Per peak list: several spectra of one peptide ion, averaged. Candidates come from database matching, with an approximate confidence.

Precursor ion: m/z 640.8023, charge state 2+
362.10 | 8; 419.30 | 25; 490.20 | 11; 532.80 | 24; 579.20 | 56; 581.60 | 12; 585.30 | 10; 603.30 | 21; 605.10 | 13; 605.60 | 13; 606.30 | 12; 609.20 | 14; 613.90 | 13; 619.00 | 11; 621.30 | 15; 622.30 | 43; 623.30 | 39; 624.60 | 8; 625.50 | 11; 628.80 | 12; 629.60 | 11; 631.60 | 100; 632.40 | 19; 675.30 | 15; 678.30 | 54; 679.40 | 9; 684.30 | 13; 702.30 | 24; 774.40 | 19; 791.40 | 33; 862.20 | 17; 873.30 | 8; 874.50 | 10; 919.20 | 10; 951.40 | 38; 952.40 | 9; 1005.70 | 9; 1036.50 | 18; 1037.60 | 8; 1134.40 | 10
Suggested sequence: DTLC(+57.02)IVC(+57.02)GSQK
ID confidence: confident
Elemental formula: C51H89N15O19S2; Monoisotopic mass: 1279.5901 Da; Intensity explained: 57%; From protein: Uncharacterized FAD-binding protein C17H9.12c (SPAC17H9.12c, O13809); Location: 222-232; Protein's organism: Schizosaccharomyces pombe; Stretches of unproven order: D1-T2, S9-Q10
Peak assignments:
y3: 362.10
y4: 419.30
b4: 490.20
y9²⁺: 532.80
y5: 579.20
b5-H2O: 585.30
b5: 603.30
precursor-H2O²⁺: 631.60
y6: 678.30
y6 iso1: 679.40
b6-H2O: 684.30
b6: 702.30
y7-NH3: 774.40
y7: 791.40
y8: 951.40
y8 iso1: 952.40
b10: 1134.40

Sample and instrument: The sample was prepared from Schizosaccharomyces pombe. Precursor fragmentation: CID. Fragment tolerance: 0.5 m/z.